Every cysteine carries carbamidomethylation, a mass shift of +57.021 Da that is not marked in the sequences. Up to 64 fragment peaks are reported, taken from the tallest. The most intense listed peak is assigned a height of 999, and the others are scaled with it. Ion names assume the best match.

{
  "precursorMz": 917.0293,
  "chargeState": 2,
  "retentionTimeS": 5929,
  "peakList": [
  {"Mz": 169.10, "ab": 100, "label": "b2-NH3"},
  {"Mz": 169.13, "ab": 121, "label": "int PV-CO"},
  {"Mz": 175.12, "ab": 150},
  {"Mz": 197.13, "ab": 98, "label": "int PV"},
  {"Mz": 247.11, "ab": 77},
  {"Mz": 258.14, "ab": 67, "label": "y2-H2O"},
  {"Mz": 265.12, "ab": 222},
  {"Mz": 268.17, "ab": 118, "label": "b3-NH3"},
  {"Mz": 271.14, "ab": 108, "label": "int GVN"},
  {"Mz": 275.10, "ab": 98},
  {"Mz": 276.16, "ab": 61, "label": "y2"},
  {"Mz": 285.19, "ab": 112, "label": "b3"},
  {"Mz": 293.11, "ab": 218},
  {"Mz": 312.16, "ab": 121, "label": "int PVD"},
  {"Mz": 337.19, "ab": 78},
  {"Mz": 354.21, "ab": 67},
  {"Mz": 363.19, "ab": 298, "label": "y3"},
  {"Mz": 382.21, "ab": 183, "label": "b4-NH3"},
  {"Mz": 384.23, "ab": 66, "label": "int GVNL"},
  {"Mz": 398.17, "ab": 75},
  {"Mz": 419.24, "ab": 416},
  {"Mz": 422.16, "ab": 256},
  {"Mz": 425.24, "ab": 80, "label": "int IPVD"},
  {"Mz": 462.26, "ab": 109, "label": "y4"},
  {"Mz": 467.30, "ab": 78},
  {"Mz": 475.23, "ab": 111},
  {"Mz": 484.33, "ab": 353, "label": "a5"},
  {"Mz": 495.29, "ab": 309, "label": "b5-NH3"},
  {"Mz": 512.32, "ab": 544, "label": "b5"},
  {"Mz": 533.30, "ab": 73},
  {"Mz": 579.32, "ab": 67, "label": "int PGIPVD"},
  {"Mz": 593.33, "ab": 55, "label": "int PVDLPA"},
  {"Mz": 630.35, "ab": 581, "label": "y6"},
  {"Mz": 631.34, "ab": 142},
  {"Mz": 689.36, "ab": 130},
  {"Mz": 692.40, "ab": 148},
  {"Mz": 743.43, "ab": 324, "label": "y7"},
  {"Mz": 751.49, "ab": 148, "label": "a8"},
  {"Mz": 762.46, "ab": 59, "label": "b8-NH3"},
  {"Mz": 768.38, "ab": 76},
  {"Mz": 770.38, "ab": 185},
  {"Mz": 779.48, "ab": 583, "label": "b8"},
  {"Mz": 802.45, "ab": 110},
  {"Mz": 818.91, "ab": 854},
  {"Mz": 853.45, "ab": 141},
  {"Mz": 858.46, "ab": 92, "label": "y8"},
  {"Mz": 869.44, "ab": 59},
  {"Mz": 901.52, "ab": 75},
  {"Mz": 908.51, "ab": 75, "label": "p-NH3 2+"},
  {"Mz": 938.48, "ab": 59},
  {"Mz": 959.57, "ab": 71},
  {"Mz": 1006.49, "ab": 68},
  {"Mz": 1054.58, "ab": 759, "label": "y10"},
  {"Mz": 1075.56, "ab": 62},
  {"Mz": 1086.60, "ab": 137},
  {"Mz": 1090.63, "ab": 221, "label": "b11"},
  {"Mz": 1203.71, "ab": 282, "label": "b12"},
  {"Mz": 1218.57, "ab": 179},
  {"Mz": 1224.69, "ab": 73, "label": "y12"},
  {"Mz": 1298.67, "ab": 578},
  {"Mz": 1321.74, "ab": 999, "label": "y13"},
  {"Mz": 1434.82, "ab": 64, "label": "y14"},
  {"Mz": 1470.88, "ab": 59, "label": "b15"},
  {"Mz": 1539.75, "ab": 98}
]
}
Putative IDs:
1. KGVNLPGIPVDLPAVSEK	near certain, 99%
Modified residues: none
Molecular formula: C83H141N21O25
Theoretical neutral mass: 1832.0407 Da
Matched intensity: 59%
Backbone bonds with an ion: 11 of 17
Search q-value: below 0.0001
Order taken from the database: K1-V3, G7-I8, P9-V10, P13-A14, E17-K18

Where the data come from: The sample was prepared from Bombyx mori. Conditions of this sample: material: whole animal; time: pupa, day 3 post-pupation; stage: pupa. Enzymatic digestion was performed using trypsin. These are HCD spectra acquired on Orbitrap Exploris 480.